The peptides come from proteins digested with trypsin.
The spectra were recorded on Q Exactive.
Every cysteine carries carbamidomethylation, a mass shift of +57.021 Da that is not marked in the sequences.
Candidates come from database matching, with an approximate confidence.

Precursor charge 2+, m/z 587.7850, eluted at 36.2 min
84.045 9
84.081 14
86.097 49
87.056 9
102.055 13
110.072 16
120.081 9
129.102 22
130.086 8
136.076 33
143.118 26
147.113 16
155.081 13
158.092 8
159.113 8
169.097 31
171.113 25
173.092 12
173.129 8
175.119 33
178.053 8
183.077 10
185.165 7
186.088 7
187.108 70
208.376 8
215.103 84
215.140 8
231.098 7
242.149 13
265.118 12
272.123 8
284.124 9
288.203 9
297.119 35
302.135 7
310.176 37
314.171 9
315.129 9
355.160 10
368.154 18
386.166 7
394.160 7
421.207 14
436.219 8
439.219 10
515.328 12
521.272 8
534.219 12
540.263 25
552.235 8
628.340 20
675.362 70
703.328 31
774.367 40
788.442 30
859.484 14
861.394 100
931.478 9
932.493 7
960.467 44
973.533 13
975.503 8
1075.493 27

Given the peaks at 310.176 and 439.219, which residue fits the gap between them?
Subtraction gives 129.043, which matches the residue mass of glutamate (E) (129.043).

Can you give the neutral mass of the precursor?
Computed: 1173.555 Da. Method: (m/z − 1.00728) × 2.

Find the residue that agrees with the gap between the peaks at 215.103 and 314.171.
Gap: 99.068 | Match: valine (V) | Residue mass: 99.068

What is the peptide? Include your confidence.
VDVSAYTEYK, near certain

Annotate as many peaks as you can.
861.394 [y7]; 215.103 [b2]; 187.108 [a2]; 960.467 [y8]; 774.367 [y6]; 310.176 [y2]; 136.076 [imm(Y)]; 703.328 [y5]; 1075.493 [y9]; 540.263 [y4]; 129.102 [y1-H2O]; 147.113 [y1]; 84.081 [imm(K-NH3)]; 421.207 [y3-H2O]; 102.055 [imm(E)]; 265.118 [int(YT)]; 439.219 [y3]; 84.045 [imm(E-H2O)]; 284.124 [int(DVS-H2O)]; 314.171 [b3]; 130.086 [y1-NH3]; 394.160 [int(YTE)]; 302.135 [int(DVS)]; 231.098 [int(TE)]

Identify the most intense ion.
It is y7 at m/z 861.394: the last 7 residues (SAYTEYK), charge 1+.